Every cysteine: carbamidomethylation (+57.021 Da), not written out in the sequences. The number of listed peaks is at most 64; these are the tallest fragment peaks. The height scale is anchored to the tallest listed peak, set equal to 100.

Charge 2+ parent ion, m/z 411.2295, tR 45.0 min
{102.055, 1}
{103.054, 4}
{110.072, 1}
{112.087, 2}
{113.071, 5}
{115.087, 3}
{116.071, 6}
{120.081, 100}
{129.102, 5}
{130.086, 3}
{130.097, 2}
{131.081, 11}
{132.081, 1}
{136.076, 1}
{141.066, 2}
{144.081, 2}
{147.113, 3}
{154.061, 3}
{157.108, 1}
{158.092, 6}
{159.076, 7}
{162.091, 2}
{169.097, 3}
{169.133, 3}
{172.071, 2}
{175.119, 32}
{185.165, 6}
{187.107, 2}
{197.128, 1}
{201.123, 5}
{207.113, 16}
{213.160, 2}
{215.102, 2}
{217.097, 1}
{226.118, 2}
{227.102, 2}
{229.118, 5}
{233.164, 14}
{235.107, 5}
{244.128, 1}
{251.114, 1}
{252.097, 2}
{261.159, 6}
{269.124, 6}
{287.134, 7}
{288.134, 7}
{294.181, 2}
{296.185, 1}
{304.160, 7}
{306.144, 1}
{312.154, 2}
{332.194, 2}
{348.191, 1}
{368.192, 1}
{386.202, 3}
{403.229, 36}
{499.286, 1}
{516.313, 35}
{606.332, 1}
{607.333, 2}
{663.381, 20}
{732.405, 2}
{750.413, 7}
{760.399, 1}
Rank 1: ASFLVER (confidence 99%)
Modifications: none
Calculated mass: 820.4443 Da
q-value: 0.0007
Taxon: Brugia malayi
Measured neutral mass: 820.444 Da
Labelled peaks: 102.06 immonium E | 112.09 immonium R-NH3 | 120.08 immonium F | 131.08 a2+ | 141.07 b2-H2O+ | 157.11 y1-H2O+ | 158.09 y1-NH3+ | 159.08 b2+ | 175.12 y1+ | 185.17 internal LV-CO | 201.12 internal VE-CO | 207.11 internal SF-CO | 213.16 internal LV | 217.10 internal SF-H2O | 229.12 internal VE | 233.16 internal FL-CO | 235.11 internal SF | 261.16 internal FL | 287.13 y2-NH3+ | 288.13 b3-H2O+ | 304.16 y2+ | 306.14 b3+ | 332.19 y5++ | 348.19 internal SFL | 386.20 y3-NH3+ | 403.23 y3+ | 499.29 y4-NH3+ | 516.31 y4+ | 663.38 y5+ | 732.41 y6-H2O+ | 750.41 y6+

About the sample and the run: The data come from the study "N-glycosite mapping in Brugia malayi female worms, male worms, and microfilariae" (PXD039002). The sample was sourced from Brugia malayi. Worm lysis in SDS/DTT, FASP trypsin digestion, optional Fbs1-GYR N-glycopeptide enrichment, PNGase F deglycosylation in 18O water; nanoLC C18 (Aurora 25 cm) 180 min gradient, Q Exactive, top-10 stepped-energy HCD, technical triplicates. Experimental condition: material: microfilariae; time: microfilariae; treatment: PNGase F deglycosylation in 18O water; extract: total tryptic peptides (no enrichment). Cleaved with trypsin. Setup: Q Exactive, HCD.